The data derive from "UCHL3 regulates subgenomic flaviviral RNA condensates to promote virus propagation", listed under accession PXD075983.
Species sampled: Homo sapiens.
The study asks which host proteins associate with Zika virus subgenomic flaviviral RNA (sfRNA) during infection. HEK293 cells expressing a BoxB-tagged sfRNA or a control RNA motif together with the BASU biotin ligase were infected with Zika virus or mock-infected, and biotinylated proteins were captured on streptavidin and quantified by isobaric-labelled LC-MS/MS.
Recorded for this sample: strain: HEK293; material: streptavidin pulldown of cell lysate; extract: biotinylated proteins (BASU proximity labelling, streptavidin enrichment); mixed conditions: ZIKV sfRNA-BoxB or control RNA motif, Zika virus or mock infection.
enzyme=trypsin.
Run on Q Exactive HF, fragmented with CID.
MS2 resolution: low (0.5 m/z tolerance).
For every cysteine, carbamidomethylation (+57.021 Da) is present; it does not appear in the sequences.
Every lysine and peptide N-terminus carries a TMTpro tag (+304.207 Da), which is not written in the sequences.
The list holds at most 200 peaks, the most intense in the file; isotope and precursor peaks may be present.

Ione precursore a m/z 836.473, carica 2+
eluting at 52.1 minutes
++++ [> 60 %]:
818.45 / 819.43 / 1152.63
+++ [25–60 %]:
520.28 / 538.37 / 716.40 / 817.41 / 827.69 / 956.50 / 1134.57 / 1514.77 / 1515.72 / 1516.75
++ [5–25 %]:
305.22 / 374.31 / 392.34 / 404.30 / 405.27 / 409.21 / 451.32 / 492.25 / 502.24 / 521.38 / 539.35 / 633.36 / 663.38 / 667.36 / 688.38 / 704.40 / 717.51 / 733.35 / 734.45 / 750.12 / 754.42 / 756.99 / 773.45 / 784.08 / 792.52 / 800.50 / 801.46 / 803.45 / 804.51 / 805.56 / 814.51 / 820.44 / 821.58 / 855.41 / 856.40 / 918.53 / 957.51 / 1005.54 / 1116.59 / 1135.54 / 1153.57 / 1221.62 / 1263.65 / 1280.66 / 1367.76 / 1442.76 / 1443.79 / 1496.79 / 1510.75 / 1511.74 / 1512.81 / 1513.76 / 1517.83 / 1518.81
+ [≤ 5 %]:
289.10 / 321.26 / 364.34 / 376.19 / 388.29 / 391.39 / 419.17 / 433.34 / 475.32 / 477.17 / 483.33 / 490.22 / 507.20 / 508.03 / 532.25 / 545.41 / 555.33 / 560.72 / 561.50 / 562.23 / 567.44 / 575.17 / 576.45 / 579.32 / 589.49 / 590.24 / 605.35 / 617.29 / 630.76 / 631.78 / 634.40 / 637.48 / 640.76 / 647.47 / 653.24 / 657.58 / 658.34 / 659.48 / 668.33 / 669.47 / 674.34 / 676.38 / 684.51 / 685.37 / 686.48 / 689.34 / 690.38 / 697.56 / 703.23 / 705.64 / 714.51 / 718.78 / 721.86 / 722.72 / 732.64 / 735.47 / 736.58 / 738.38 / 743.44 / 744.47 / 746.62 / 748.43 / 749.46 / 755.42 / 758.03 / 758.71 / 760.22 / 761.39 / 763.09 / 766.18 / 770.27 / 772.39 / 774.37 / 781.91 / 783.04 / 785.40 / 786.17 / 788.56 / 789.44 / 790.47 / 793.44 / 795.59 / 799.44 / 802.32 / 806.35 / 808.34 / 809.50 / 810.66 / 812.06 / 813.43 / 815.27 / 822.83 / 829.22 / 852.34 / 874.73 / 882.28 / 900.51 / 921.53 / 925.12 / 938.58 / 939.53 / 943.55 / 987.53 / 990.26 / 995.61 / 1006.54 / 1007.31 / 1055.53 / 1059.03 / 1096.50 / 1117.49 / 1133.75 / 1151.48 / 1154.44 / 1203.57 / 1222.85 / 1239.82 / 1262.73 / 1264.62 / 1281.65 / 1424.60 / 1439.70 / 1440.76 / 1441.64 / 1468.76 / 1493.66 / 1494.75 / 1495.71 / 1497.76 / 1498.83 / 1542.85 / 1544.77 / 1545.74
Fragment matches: 451.32 (y1), 538.37 (y2), 667.36 (y3), 754.42 (y4), 855.41 (y5), 956.50 (y6), 1055.53 (y7), 1152.63 (y8), 1280.66 (y9), 392.34 (b1), 520.28 (b2), 617.29 (b3), 716.40 (b4), 817.41 (b5), 918.53 (b6), 1005.54 (b7), 1134.57 (b8), 1221.62 (b9), 1263.65 (y9-NH3), 502.24 (b2-H2O), 799.44 (b5-H2O), 800.50 (b5-NH3), 900.51 (b6-H2O), 987.53 (b7-H2O), 1116.59 (b8-H2O), 1203.57 (b9-H2O), 492.25 (a2), 688.38 (a4), 827.69 (precursor-H2O^2+), 539.35 (y2 isotope), 668.33 (y3 isotope), 717.51 (b4 isotope), 755.42 (y4 isotope), 856.40 (y5 isotope), 957.51 (y6 isotope), 1006.54 (b7 isotope), 1153.57 (y8 isotope), 1264.62 (y9-NH3 isotope), 1281.65 (y9 isotope)
Interpretation: SQPVTTSESK, firm
Modifications: only the fixed ones
Elemental formula: C59[13C]14H124N14[15N]4O25
Theoretical neutral mass: 1670.9336 Da
Matched intensity: 41%
Protein match: PHD finger protein 3 (PHF3, Q92576)
Protein positions: 1659-1668
Taxon: Homo sapiens
Order not fixed by the main ion series: none